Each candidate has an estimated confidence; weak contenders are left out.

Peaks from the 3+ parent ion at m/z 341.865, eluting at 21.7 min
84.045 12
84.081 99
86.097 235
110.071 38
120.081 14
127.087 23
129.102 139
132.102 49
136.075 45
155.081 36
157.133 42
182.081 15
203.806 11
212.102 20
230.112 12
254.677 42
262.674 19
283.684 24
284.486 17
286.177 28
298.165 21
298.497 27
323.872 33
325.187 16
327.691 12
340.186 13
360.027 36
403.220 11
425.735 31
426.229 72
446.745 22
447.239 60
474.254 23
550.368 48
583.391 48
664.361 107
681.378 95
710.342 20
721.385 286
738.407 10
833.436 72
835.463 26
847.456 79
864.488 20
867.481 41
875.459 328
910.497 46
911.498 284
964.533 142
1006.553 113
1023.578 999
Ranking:
1. RPRRDGPGL - 0.99
Modifications: none; Chemical formula: C42H74N18O12; Share of listed intensity explained: 55%; Taxon: Homo sapiens; Observed mass: 1022.573 Da; Residues whose order the peaks leave open: P2-R4, D5-G6
Fragment matches: 86.097 -> Imm-L/I | 132.102 -> y1+ | 212.102 -> int. GPG | 283.684 -> b4++ | 286.177 -> y3+ | 325.187 -> y4-H2O+ | 425.735 -> y8-NH3++ | 446.745 -> b8++ | 664.361 -> b5-NH3+ | 721.385 -> b6-NH3+ | 738.407 -> b6+ | 835.463 -> b7+ | 867.481 -> y8+ | 875.459 -> b8-NH3+ | 1023.578 -> precursor+

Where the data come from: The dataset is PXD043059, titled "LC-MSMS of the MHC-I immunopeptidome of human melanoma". This one is from Homo sapiens. Sample details: extract: MHC class I immunoprecipitated peptides. The peptides under study were measured in the absence of a protease digestion step. Instrument used: orbitrap.